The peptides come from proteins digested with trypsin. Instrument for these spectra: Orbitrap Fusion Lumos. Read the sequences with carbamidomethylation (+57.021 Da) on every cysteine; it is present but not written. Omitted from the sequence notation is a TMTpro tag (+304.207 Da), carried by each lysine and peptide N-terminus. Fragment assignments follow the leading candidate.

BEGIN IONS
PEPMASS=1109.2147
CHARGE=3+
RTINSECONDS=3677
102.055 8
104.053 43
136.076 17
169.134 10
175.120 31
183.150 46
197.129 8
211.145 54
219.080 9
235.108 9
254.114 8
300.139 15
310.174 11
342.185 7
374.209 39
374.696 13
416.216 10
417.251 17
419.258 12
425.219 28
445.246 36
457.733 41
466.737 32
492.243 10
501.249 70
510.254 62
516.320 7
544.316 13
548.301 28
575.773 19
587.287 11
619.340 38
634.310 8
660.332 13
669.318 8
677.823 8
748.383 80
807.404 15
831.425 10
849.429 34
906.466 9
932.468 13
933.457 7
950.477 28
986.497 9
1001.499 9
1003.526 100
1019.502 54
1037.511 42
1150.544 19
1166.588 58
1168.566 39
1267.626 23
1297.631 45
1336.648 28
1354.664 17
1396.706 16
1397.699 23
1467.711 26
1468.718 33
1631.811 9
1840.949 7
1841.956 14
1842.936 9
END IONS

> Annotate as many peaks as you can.
1003.526,y8
748.383,b4
1166.588,y9
211.145,int. PL
1019.502,b7-18
183.150,int. PL-28
1297.631,y10
104.053,imm. M
1037.511,b7
374.209,int. PLY
1168.566,b8
619.340,b3
445.246,int. PLYA
849.429,b5
1468.718,y12 iso1
175.120,y1
950.477,b6
1336.648,b10-18
548.301,b2
1467.711,y12
1397.699,y11 iso1
1267.626,b9
1150.544,b8-18
417.251,y3
1354.664,b10
136.076,imm. Y
1396.706,y11
807.404,y6
1841.956,y15 iso1
932.468,b6-18
544.316,int. PLYAV
660.332,y5
419.258,b1
587.287,int. PVFNE
831.425,b5-18
169.134,int. PV-28
219.080,int. SM
235.108,int. YA
906.466,y7
986.497,y16^2+
197.129,int. PV
102.055,imm. E
933.457,b6-17
342.185,int. MPL
1840.949,y15

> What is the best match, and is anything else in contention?
#1 NEAETTSMVSMPLYAVMYPVFNELER (prob. 0.99)

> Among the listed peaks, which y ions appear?
y1, y3, y5, y6, y7, y8, y9, y10, y11, y12, y15 and y16.